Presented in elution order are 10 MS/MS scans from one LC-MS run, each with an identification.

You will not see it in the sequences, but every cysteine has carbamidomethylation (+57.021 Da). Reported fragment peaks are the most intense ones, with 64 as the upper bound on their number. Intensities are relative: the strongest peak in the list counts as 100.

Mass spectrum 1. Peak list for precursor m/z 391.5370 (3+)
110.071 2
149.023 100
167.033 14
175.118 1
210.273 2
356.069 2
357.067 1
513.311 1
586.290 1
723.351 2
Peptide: IAQHHFTYR, 0.90
Peak identities: 175.12 y1; 586.29 y4; 723.35 y5; 110.07 Imm-H

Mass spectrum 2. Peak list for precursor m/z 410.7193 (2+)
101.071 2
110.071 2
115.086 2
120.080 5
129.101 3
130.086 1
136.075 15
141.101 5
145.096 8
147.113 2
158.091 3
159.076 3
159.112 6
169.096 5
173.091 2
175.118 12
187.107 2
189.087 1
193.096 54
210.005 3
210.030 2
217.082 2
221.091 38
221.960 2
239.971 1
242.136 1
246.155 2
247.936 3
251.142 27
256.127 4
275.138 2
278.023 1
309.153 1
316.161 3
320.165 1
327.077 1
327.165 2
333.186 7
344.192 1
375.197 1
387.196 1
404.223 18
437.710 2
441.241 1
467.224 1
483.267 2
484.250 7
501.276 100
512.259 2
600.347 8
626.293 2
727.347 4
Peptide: GYVPASAR, 0.99
Peak identities: 175.12 y1; 246.16 y2; 333.19 y3; 404.22 y4; 501.28 y5; 251.14 y5 2+; 600.35 y6; 221.09 b2; 158.09 y1-NH3; 316.16 y3-NH3; 387.20 y4-NH3; 483.27 y5-H2O; 484.25 y5-NH3; 242.14 y5-H2O 2+; 193.10 a2; 141.10 int(PA-CO); 159.08 int(AS); 169.10 int(PA); 256.13 int(PAS); 327.17 int(PASA); 136.08 Imm-Y

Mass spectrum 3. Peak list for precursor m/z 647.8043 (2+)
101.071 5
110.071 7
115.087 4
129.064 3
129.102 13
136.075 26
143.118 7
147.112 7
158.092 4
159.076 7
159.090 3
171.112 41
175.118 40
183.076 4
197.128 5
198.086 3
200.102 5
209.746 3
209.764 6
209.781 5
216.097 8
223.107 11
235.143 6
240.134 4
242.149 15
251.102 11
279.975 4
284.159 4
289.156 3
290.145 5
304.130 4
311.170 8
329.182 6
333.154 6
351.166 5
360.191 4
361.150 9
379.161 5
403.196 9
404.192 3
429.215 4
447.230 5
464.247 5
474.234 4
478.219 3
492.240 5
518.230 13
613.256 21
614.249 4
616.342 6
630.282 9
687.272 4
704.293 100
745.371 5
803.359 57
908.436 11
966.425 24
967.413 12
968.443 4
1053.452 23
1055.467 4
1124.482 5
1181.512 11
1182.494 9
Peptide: LGASYVGENNDR, 0.99
Peak identities: 175.12 y1; 290.15 y2; 404.19 y3; 518.23 y4; 704.29 y6; 803.36 y7; 966.43 y8; 1053.45 y9; 1124.48 y10; 1181.51 y11; 171.11 b2; 242.15 b3; 329.18 b4; 492.24 b5; 158.09 y1-NH3; 687.27 y6-NH3; 311.17 b4-H2O; 474.23 b5-H2O; 143.12 a2; 464.25 a5; 101.07 int(GA-CO); 129.06 int(GA); 159.08 int(AS); 198.09 int(GAS-H2O); 216.10 int(GAS); 223.11 int(SY-CO); 251.10 int(SY); 379.16 int(GASY); 136.08 Imm-Y

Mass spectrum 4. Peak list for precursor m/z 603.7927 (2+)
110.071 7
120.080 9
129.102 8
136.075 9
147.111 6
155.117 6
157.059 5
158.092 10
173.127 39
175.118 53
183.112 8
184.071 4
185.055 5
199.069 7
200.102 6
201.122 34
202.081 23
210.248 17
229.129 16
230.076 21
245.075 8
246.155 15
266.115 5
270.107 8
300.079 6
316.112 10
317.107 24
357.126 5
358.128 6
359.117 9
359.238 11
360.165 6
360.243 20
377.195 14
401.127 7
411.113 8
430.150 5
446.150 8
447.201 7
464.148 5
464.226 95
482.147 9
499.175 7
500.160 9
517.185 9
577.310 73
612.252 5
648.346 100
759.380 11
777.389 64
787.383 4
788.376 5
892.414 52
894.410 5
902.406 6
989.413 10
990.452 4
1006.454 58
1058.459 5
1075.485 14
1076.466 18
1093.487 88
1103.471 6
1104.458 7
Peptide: ISNDEAISMAR, 0.99
Peak identities: 175.12 y1; 246.16 y2; 377.20 y3; 464.23 y4; 577.31 y5; 648.35 y6; 777.39 y7; 892.41 y8; 1006.45 y9; 1093.49 y10; 201.12 b2; 158.09 y1-NH3; 229.13 y2-NH3; 360.17 y3-NH3; 447.20 y4-NH3; 759.38 y7-H2O; 1075.49 y10-H2O; 1076.47 y10-NH3; 183.11 b2-H2O; 173.13 a2; 184.07 int(SN-H2O); 202.08 int(SN); 230.08 int(ND); 245.08 int(DE); 316.11 int(DEA); 317.11 int(SND); 359.12 int(NDE); 446.15 int(SNDE)

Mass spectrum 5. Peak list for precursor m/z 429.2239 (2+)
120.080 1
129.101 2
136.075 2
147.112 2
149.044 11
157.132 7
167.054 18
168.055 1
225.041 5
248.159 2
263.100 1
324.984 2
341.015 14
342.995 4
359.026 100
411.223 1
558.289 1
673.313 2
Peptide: AIDFYTK, 0.90
Peak identities: 147.11 y1; 248.16 y2; 411.22 y3; 558.29 y4; 673.31 y5; 129.10 y1-H2O; 157.13 a2; 120.08 Imm-F; 136.08 Imm-Y

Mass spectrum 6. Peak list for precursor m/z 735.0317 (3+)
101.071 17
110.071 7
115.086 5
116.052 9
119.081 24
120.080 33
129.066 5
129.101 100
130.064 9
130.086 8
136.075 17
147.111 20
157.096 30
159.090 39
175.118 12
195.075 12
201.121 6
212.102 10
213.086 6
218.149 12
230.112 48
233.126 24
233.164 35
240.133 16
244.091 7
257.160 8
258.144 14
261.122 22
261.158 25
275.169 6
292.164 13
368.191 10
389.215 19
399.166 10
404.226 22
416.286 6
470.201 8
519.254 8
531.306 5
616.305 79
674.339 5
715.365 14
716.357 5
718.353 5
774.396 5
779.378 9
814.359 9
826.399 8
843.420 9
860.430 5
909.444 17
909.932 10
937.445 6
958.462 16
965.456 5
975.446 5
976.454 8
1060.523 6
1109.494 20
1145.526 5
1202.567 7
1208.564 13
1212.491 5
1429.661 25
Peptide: GVTQPYKPSTWDQVPDWAK, 0.99
Peak identities: 147.11 y1; 218.15 y2; 404.23 y3; 519.25 y4; 616.31 y5; 715.37 y6; 843.42 y7; 958.46 y8; 1429.66 y12; 779.38 y13 2+; 909.44 y15 2+; 157.10 b2; 258.14 b3; 774.40 b7; 130.09 y1-NH3; 201.12 y2-NH3; 826.40 y7-NH3; 240.13 b3-H2O; 368.19 b4-H2O; 129.10 a2; 212.10 int(TQ-H2O); 213.09 int(PD); 230.11 int(TQ); 233.13 int(PY-CO); 244.09 int(DQ); 261.12 int(PY); 292.16 int(YK); 389.22 int(PYK); 399.17 int(PDW); 470.20 int(PDWA); 101.07 Imm-Q; 136.08 Imm-Y; 159.09 Imm-W

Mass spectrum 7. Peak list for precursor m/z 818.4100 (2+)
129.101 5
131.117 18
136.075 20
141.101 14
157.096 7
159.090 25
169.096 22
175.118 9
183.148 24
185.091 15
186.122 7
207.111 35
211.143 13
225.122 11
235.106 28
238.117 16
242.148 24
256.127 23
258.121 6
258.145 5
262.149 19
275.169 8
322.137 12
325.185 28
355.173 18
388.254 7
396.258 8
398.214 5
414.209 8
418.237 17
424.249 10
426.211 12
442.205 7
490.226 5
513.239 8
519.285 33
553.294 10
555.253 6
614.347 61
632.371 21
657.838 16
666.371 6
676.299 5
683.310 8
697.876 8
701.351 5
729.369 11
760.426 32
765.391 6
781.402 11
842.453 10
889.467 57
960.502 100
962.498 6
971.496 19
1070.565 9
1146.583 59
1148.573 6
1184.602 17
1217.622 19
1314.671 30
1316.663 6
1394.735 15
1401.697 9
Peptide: AYSPAWAEQITGVSR, 0.99
Peak identities: 175.12 y1; 262.15 y2; 418.24 y4; 519.29 y5; 632.37 y6; 760.43 y7; 889.47 y8; 960.50 y9; 1146.58 y10; 1217.62 y11; 1314.67 y12; 657.84 y12 2+; 1401.70 y13; 701.35 y13 2+; 235.11 b2; 322.14 b3; 490.23 b5; 676.30 b6; 207.11 a2; 129.10 int(GV-CO); 141.10 int(PA-CO); 157.10 int(GV); 169.10 int(PA); 185.09 int(SP); 238.12 int(SPA-H2O); 242.15 int(QI); 256.13 int(SPA); 258.12 int(AW); 258.15 int(TGV); 355.17 int(PAW); 426.21 int(PAWA); 442.21 int(SPAW); 555.25 int(PAWAE); 683.31 int(PAWAEQ); 136.08 Imm-Y; 159.09 Imm-W

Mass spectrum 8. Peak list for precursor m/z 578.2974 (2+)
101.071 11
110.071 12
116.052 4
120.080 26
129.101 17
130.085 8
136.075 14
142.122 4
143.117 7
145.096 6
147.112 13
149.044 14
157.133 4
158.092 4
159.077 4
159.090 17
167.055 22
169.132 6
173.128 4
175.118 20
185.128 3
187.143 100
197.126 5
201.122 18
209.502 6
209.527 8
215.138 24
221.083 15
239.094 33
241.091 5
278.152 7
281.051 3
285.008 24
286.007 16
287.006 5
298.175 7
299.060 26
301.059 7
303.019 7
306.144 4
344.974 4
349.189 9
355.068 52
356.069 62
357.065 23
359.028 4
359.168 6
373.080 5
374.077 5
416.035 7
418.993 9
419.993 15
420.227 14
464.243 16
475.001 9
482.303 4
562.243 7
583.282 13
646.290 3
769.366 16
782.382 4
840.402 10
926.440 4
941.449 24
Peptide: TLTAWYAAMK, 0.99
Peak identities: 147.11 y1; 278.15 y2; 349.19 y3; 420.23 y4; 583.28 y5; 769.37 y6; 840.40 y7; 941.45 y8; 215.14 b2; 129.10 y1-H2O; 130.09 y1-NH3; 197.13 b2-H2O; 298.18 b3-H2O; 187.14 a2; 306.14 int(YAA); 359.17 int(TAW); 136.08 Imm-Y; 159.09 Imm-W

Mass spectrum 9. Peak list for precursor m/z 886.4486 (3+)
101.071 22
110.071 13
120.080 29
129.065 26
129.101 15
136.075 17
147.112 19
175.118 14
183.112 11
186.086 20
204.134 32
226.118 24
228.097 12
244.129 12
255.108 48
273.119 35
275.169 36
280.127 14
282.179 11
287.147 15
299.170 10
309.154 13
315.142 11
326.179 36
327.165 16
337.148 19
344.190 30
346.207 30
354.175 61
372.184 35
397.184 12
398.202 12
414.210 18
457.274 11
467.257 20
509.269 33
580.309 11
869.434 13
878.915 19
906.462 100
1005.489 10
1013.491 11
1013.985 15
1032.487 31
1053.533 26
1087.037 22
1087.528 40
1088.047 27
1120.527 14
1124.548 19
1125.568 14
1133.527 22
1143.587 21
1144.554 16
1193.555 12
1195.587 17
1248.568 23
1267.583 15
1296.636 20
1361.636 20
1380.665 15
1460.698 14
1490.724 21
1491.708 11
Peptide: GAGSVIFTSTFVGHTAAFPGTAAYAAGK, 0.99
Peak identities: 147.11 y1; 204.13 y2; 275.17 y3; 346.21 y4; 509.27 y5; 580.31 y6; 326.18 y7 2+; 906.46 y10; 1053.53 y11; 1124.55 y12; 1195.59 y13; 1296.64 y14; 1490.72 y16; 1013.49 y21 2+; 1087.04 y22 2+; 1143.59 y23 2+; 129.07 b2; 186.09 b3; 273.12 b4; 372.18 b5; 129.10 y1-H2O; 255.11 b4-H2O; 354.18 b5-H2O; 467.26 b6-H2O; 101.07 a2; 344.19 a5; 226.12 int(GSV-H2O); 244.13 int(GSV); 327.17 int(PGTA); 398.20 int(PGTAA); 110.07 Imm-H; 120.08 Imm-F; 136.08 Imm-Y; 1013.99 y21 2+ isotope

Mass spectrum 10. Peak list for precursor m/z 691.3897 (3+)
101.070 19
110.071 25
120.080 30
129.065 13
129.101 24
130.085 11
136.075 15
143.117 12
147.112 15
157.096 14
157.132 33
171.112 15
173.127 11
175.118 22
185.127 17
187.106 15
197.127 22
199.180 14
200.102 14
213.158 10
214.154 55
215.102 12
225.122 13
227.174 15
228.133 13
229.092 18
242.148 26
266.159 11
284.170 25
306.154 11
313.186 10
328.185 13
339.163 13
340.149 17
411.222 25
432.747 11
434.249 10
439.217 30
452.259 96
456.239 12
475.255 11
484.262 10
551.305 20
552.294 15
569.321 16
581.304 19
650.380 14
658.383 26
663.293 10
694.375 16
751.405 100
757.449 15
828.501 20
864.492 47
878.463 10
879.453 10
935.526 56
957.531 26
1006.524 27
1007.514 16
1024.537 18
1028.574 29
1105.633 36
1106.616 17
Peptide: QIDVLVNNAGLALGLEPAHK, 0.99
Peak identities: 147.11 y1; 284.17 y2; 452.26 y4; 581.30 y5; 694.38 y6; 751.41 y7; 864.49 y8; 432.75 y8 2+; 935.53 y9; 1105.63 y11; 242.15 b2; 456.24 b4; 569.32 b5; 1024.54 b10; 129.10 y1-H2O; 130.09 y1-NH3; 266.16 y2-H2O; 434.25 y4-H2O; 225.12 b2-NH3; 339.16 b3-H2O; 340.15 b3-NH3; 439.22 b4-NH3; 551.31 b5-H2O; 552.29 b5-NH3; 650.38 b6-H2O; 878.46 b8-H2O; 879.45 b8-NH3; 1006.52 b10-H2O; 1007.51 b10-NH3; 101.07 a1; 214.15 a2; 129.07 int(AG); 143.12 int(GL-CO); 157.13 int(LA-CO); 171.11 int(GL); 185.13 int(LA); 187.11 int(DV-CO); 213.16 int(VL); 215.10 int(DV); 229.09 int(NN); 306.15 int(PAH); 313.19 int(AGLA); 328.19 int(IDV); 411.22 int(LEPA); 110.07 Imm-H

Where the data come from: Proteolytic enzyme: trypsin. The experiment used Q Exactive HF-X as its mass spectrometer.